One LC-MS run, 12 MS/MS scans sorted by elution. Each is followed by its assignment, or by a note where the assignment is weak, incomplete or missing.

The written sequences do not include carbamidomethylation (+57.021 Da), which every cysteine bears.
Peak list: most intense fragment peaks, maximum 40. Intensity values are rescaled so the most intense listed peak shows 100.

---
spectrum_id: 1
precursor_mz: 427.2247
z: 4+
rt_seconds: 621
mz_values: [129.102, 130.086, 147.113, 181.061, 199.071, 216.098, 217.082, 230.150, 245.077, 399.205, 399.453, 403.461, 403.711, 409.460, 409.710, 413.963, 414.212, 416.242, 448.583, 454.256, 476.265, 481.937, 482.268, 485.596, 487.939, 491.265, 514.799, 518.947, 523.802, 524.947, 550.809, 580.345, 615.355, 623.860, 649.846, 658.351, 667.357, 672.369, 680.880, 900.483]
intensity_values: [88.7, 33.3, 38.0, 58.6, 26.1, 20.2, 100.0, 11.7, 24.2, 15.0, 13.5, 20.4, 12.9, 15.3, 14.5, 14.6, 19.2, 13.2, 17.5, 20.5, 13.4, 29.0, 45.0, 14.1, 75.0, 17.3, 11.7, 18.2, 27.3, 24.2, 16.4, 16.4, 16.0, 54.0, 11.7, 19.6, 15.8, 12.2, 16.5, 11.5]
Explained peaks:
y1 147.113
y8++ 523.802
y9++ 580.345
y10++ 623.860
y10+++ 416.242
y11++ 680.880
y11+++ 454.256
y12+++ 487.939
b2 245.077
y1-H2O 129.102
y1-NH3 130.086
y7-H2O 900.483
y8-H2O++ 514.799
y11-NH3++ 672.369
a2 217.082
int(TN) 216.098
int(TK) 230.150
int(REQ) 414.212
Best match: DETNSIKREQETKK [90%]
Backbone bonds with an ion: 6 of 13 | Protein: MAX gene-associated protein (MGA, Q8IWI9) | Residues the ladder does not order: D1-E2, K7-K13

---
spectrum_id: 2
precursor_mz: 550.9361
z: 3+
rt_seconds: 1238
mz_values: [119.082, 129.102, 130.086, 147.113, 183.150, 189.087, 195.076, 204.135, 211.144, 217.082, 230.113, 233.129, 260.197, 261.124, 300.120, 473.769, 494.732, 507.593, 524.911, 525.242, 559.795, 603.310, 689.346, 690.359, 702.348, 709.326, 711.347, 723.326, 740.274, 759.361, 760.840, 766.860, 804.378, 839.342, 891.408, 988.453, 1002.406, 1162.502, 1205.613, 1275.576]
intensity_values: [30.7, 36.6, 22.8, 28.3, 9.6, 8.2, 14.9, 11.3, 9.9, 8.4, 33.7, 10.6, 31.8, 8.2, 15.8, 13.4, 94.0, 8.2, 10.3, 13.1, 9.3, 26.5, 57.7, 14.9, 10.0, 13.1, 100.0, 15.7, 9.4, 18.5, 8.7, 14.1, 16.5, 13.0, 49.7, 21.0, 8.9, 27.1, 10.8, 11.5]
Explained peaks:
y1 147.113
y2 260.197
y8++ 473.769
y10++ 559.795
y11 1205.613
y11++ 603.310
y13++ 711.347
b2 230.113
y1-H2O 129.102
y1-NH3 130.086
y13-H2O++ 702.348
y14-NH3++ 766.860
b3-NH3 300.120
Best match: TQSESGDVSRNTELK [90%]
Backbone bonds with an ion: 6 of 14 | Protein: Lysine-specific demethylase 5A (KDM5A, P29375) | Residues the ladder does not order: T1-Q2, S3-E4, G6-D7, V8-E13

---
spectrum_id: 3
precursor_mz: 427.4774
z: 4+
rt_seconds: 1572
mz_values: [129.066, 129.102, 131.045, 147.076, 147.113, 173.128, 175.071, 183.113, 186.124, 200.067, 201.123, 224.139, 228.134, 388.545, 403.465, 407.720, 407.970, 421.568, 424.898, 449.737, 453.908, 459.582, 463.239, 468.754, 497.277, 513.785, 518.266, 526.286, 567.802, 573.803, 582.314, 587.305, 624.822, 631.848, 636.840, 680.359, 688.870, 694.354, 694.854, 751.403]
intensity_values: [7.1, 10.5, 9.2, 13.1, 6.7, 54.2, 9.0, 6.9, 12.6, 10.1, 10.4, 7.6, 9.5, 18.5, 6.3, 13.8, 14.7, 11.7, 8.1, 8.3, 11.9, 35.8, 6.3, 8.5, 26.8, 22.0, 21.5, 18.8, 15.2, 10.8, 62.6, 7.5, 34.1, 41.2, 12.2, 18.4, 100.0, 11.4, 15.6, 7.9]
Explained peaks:
y1 147.113
y8++ 513.785
y9++ 582.314
y9+++ 388.545
y10++ 631.848
y10+++ 421.568
y11++ 688.870
y11+++ 459.582
y12+++ 497.277
y13+++ 526.286
b1 131.045
y1-H2O 129.102
y9-NH3++ 573.803
y11-NH3++ 680.359
b2-H2O 200.067
int(SL-CO) 173.128
int(SL-H2O) 183.113
int(SL) 201.123
int(LN) 228.134
Best match: (carb)-SSLNVHMRLHRGEK [99%]
Backbone bonds with an ion: 7 of 13 | Protein: Zinc finger and BTB domain-containing protein 20 (ZBTB20, Q9HC78) | Residues the ladder does not order: M7-E13

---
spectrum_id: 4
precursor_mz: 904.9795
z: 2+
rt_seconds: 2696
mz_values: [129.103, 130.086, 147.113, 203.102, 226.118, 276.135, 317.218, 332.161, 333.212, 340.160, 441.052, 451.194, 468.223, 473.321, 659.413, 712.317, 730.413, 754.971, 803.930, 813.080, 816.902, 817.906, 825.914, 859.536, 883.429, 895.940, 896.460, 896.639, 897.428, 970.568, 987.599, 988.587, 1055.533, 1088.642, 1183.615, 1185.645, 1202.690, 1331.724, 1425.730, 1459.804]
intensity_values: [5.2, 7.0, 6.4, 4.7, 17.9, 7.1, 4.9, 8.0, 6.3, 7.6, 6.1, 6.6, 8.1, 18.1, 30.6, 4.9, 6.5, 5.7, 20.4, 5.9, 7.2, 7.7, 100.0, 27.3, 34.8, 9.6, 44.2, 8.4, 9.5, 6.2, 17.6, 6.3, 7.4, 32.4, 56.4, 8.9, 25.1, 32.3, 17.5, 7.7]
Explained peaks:
y1 147.113
y3 317.218
y4 473.321
y6 659.413
y8 859.536
y9 987.599
y10 1088.642
y11 1202.690
y12 1331.724
y13 1459.804
y14++ 803.930
b2 203.102
y1-H2O 129.103
y1-NH3 130.086
y9-NH3 970.568
y11-NH3 1185.645
b3-H2O 332.161
prec-NH3++ 896.460
int(FQ) 276.135
Best match: TTFQENTQSISVRGIK [99%]
Backbone bonds with an ion: 11 of 15 | Protein: Structural maintenance of chromosomes flexible hinge domain-containing protein 1 (SMCHD1, A6NHR9) | Residues the ladder does not order: S9-I10, S11-V12, G14-I15

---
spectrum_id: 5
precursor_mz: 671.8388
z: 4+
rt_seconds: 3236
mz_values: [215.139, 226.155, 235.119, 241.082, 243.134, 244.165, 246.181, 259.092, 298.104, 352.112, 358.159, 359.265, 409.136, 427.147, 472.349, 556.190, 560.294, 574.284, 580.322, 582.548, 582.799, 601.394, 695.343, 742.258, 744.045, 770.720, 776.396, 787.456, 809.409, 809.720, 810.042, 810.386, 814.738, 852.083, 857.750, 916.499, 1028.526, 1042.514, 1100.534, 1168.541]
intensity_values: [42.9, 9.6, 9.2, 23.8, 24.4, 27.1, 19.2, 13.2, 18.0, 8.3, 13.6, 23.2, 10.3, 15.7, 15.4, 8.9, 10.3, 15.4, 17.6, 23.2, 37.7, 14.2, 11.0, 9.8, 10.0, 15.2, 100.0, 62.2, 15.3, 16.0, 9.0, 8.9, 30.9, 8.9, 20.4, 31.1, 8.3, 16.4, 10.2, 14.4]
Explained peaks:
y2 244.165
y5 574.284
y9 1168.541
y18+++ 744.045
y19+++ 776.396
y19++++ 582.548
y20+++ 814.738
y21+++ 857.750
b2 243.134
b3 358.159
y2-H2O 226.155
a2 215.139
y19++++ iso1 582.799
Best match: LEDPHVDIIRRGDFFYHSENPK [90%]
Backbone bonds with an ion: 7 of 21 | Protein: Transmembrane protein 43 (TMEM43, Q9BTV4) | Residues the ladder does not order: H5-D13, F14-H17, S18-N20, P21-K22

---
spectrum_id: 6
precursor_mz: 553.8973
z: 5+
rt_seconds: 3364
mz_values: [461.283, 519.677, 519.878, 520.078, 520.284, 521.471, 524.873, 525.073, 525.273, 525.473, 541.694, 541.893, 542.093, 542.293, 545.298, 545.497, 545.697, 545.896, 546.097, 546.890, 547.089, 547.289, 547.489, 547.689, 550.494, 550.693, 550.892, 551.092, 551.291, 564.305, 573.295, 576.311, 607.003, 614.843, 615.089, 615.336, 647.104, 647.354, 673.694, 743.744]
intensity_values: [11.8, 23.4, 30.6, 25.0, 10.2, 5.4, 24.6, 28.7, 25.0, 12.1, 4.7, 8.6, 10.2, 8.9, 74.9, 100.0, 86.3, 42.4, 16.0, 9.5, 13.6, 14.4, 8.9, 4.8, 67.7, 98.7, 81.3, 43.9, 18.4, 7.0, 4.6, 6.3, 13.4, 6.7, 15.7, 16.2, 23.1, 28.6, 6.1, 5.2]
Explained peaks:
y4 461.283
y5 576.311
y15+++ 607.003
y17+++ 673.694
y19+++ 743.744
prec-NH3^5 550.494
prec-NH3^5 iso1 550.693
prec-NH3^5 iso2 550.892
prec-NH3^5 iso3 551.092
Best match: (carb)-HEARPLAELRNQSVREFLDGTRK [60%]; or something unlisted [40%]

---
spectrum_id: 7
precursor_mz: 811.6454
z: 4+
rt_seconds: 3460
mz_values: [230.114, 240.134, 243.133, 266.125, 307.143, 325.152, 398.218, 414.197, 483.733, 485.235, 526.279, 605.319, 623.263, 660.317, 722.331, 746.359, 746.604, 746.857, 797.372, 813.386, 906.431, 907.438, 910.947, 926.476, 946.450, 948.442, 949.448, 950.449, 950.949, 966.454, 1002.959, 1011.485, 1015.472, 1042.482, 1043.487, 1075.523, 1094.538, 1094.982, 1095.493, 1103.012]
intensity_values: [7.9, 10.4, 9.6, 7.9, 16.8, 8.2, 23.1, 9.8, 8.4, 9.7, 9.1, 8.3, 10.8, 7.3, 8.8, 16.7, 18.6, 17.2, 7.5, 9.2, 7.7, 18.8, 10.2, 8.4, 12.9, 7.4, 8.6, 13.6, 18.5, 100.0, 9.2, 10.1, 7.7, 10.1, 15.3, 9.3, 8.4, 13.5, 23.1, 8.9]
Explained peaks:
y2 307.143
y5 623.263
y6 722.331
y8 966.454
y8++ 483.733
y9 1094.538
y23+++ 906.431
y25++++ 746.359
b3 398.218
b4 526.279
b7 813.386
b8 926.476
b13++ 797.372
b15++ 910.947
b16++ 946.450
int(LE) 243.133
int(HQ) 266.125
int(PFVCGV) 660.317
y25++++ iso1 746.604
y25++++ iso2 746.857
Best match: IFHQATDLLEHQCVQAEQKPFVCGVCK picked at isotope +1 [90%]
Backbone bonds with an ion: 13 of 26 | Protein: Zinc finger protein 319 (ZNF319, Q9P2F9) | Residues the ladder does not order: I1-F2, A5-D7, L9-C13, V14-Q15, E17-Q18, P20-F21, C23-V25, C26-K27

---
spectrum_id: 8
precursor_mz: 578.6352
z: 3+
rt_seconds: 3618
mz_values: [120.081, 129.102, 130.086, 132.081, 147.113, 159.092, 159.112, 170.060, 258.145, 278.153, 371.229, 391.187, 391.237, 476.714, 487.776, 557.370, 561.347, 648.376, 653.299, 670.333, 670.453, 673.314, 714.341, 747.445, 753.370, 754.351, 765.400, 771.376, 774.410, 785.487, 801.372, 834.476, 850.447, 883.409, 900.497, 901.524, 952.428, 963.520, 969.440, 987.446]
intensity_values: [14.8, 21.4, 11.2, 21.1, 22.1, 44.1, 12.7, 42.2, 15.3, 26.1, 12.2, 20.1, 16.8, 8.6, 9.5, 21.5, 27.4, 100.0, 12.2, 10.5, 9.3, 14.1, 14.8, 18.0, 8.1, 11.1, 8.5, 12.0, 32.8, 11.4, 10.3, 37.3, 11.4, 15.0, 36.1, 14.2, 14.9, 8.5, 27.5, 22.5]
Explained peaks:
y1 147.113
y2 278.153
y3 391.237
y5 561.347
y6 648.376
y7 747.445
y8 834.476
y9 963.520
y14++ 774.410
b5 670.333
b6 771.376
b8 987.446
y1-H2O 129.102
y1-NH3 130.086
y14-H2O++ 765.400
b5-NH3 653.299
b6-H2O 753.370
b6-NH3 754.351
b8-H2O 969.440
int(SGL) 258.145
int(SGLL) 371.229
int(PRTETE) 714.341
Imm-W 159.092
Best match: WPRTETESVSGLLMK [99%]
Backbone bonds with an ion: 10 of 14 | Protein: E3 ubiquitin-protein ligase Arkadia (RNF111, Q6ZNA4) | Residues the ladder does not order: P2-E5, G11-L12

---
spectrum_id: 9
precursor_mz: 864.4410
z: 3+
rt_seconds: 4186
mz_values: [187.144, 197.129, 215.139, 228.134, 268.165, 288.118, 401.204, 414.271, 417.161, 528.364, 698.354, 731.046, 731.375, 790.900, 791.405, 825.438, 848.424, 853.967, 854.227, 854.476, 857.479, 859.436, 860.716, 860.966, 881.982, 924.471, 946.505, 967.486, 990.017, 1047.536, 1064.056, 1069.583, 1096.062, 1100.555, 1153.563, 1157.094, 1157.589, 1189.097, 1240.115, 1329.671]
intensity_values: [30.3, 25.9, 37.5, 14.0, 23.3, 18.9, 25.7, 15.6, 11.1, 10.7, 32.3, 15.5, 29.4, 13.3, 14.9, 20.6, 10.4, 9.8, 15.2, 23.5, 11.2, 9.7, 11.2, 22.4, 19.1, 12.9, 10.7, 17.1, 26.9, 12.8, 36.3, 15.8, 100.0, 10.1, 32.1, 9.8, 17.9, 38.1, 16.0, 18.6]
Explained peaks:
y4 414.271
y15++ 825.438
y16++ 881.982
y17++ 946.505
y18++ 990.017
y19++ 1047.536
y20++ 1096.062
y21++ 1153.563
y22++ 1189.097
b2 215.139
b4 401.204
y20-CH4SO++ 1064.056
y22-CH4SO++ 1157.094
b2-H2O 197.129
b3-H2O 268.165
a2 187.144
int(TAD) 288.118
y22-CH4SO++ iso1 1157.589
Best match: LTADPDSEIATTSLRVSLM(ox)CPLGK [90%]
Backbone bonds with an ion: 9 of 23 | Protein: E3 SUMO-protein ligase PIAS2 (PIAS2, O75928) | Residues the ladder does not order: L1-T2, A10-C20, P21-K24

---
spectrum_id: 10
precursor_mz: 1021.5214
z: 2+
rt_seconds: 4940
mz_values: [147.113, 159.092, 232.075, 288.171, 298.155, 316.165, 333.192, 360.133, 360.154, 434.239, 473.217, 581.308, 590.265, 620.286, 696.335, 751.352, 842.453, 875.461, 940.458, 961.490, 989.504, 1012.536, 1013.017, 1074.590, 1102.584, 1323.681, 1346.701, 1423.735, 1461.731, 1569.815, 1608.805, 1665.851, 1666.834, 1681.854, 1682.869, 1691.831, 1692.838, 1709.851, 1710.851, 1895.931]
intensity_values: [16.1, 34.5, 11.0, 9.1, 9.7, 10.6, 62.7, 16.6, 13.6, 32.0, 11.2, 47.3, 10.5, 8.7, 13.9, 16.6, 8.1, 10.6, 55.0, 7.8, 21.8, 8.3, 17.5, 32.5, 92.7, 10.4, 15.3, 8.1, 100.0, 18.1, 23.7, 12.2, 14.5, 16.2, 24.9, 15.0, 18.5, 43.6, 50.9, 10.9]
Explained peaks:
y1 147.113
y2 333.192
y3 434.239
y4 581.308
y5 696.335
y7 940.458
y10 1323.681
y12 1569.815
b2 232.075
b3 360.133
b4 473.217
b5 620.286
b7 875.461
b8 989.504
b9 1102.584
b11 1346.701
b12 1461.731
b13 1608.805
b14 1709.851
b15 1895.931
y2-NH3 316.165
b14-H2O 1691.831
a9 1074.590
a14 1681.854
int(PFD) 360.154
Imm-W 159.092
a14 iso1 1682.869
b14-H2O iso1 1692.838
b14 iso1 1710.851
Best match: ACQIFVRNLPFDFTWK [99%]
Backbone bonds with an ion: 13 of 15 | Protein: Heterogeneous nuclear ribonucleoprotein M (HNRNPM, P52272) | Residues the ladder does not order: A1-C2, P10-F11

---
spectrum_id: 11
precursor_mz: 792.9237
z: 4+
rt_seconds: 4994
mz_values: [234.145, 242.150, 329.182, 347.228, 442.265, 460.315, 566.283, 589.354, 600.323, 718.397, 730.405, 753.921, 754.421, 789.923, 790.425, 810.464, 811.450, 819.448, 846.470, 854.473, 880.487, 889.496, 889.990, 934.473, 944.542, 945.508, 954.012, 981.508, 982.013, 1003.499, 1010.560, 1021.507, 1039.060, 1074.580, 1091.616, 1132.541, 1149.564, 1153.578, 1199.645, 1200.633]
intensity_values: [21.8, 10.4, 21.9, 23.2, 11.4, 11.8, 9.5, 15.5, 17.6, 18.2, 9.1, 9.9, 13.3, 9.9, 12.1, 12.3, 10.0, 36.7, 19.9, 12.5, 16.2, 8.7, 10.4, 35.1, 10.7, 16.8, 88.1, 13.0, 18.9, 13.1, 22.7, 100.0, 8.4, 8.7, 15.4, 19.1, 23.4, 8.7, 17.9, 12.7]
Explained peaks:
y2 234.145
y3 347.228
y4 460.315
y5 589.354
y6 718.397
y7 819.448
y8 934.473
y9 1021.507
y10 1149.564
b3 329.182
b4 442.265
b10 1091.616
b13++ 753.921
b14++ 810.464
b16++ 889.496
b17++ 954.012
b18++ 1010.560
b19++ 1074.580
y9-H2O 1003.499
y10-NH3 1132.541
y10-H2O++ 566.283
b16-H2O++ 880.487
b17-NH3++ 945.508
int(LQ) 242.150
b13++ iso1 754.421
b16++ iso1 889.990
Best match: TNLLLQAHLSRMQLSAELQSDTEEILSK [99%]
Backbone bonds with an ion: 16 of 27 | Protein: U5 small nuclear ribonucleoprotein 200 kDa helicase (SNRNP200, O75643) | Residues the ladder does not order: T1-L3, L5-S10, R11-Q13, S15-A16, S27-K28

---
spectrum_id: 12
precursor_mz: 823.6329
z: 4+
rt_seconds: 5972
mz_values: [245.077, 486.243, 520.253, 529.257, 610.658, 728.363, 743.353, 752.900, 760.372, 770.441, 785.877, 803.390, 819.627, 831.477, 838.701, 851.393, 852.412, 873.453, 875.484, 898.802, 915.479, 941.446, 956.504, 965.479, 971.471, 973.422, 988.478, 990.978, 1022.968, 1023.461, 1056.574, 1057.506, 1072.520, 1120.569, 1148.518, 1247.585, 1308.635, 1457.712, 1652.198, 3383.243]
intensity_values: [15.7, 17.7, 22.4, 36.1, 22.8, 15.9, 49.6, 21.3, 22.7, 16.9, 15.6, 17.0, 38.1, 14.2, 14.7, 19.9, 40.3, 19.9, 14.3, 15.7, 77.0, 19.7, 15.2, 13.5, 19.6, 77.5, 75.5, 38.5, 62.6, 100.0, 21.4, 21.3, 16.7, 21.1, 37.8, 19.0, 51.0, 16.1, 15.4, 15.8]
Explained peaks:
y9 1120.569
y11 1308.635
y12++ 728.363
y13++ 785.877
y14++ 851.393
y16++ 973.422
y17++ 1022.968
b6 760.372
b7 873.453
b8 988.478
b9 1148.518
b10 1247.585
y8-NH3 956.504
y9-CH4SO 1056.574
b4-NH3 529.257
b6-NH3 743.353
b8-NH3 971.471
int(DE) 245.077
y17++ iso1 1023.461
Best match: QFNRDVLDCVVDEMDFSTM(ox)ELDEALRK [90%]
Backbone bonds with an ion: 11 of 26 | Protein: IQ motif and SEC7 domain-containing protein 1 (IQSEC1, Q6DN90) | Residues the ladder does not order: Q1-V6, D12-E13, S17-T18, M19-K27

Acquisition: The analysed material came from Homo sapiens. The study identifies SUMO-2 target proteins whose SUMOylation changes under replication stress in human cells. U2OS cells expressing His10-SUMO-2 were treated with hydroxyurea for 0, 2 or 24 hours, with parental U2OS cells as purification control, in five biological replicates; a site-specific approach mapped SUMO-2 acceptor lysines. For digestion, trypsin was used. Precursors were fragmented using HCD.